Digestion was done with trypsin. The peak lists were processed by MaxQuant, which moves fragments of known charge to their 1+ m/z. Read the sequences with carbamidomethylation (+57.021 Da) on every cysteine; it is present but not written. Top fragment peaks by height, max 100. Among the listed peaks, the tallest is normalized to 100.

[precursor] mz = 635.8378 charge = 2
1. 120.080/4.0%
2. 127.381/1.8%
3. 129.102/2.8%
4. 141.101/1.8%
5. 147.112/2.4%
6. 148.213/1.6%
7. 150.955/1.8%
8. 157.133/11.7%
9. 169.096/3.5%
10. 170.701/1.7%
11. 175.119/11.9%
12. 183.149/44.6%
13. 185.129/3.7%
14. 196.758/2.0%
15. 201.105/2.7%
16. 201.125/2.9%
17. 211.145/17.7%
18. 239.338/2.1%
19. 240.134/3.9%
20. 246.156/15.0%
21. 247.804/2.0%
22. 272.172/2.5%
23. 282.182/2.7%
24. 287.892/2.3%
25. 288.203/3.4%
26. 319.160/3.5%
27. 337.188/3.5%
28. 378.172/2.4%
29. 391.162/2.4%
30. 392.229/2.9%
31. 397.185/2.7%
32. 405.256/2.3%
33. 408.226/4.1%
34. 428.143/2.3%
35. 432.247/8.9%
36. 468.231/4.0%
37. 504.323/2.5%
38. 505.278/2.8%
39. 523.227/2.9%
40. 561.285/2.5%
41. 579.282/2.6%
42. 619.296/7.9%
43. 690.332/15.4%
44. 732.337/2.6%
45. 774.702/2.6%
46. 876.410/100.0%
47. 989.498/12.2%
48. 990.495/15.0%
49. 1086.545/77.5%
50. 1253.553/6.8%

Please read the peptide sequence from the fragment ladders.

The precursor is at m/z 635.8378, its charge is 2+, and its neutral mass is 1269.661 Da.

From a start of water plus a proton (19.018), the y ions read from the C-terminal end:
y1 147.112: +128.094 = K
y3 319.160: +172.048 = tentatively D + G, order unknown
y4 432.247: +113.087 = L/I
y5 561.285: +129.038 = E
y6 690.332: +129.047 = E
y7 876.410: +186.078 = W
y8 989.498: +113.088 = L/I
y9 1086.545: +97.047 = P
Last y ion to MH+: 184.12 = tentatively A + L/I, order unknown

Starting from a proton (1.007), the b series reads from the N-terminus:
b2 185.129: +184.122 = tentatively A + L/I, order unknown
b3 282.182: +97.053 = P

Partial sequence: <184.122>PLWEEL<172.048>K. L is written for L/I.

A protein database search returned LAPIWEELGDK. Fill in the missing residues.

LA weighs 184.121, for the gap of 184.122.
GD weighs 172.048, for the gap of 172.048.
Total: 1269.661 Da calculated, 1269.661 Da from the precursor.

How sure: 0.99
Peak labels: {"129.102": "y1-H2O", "141.101": "internal AP-CO", "147.112": "y1", "157.133": "a2", "169.096": "internal AP", "183.149": "internal PI-CO", "185.129": "b2", "211.145": "internal PI", "282.182": "b3", "319.160": "y3", "432.247": "y4", "561.285": "y5", "690.332": "y6", "876.410": "y7", "989.498": "y8", "990.495": "y8 iso1", "1086.545": "y9"}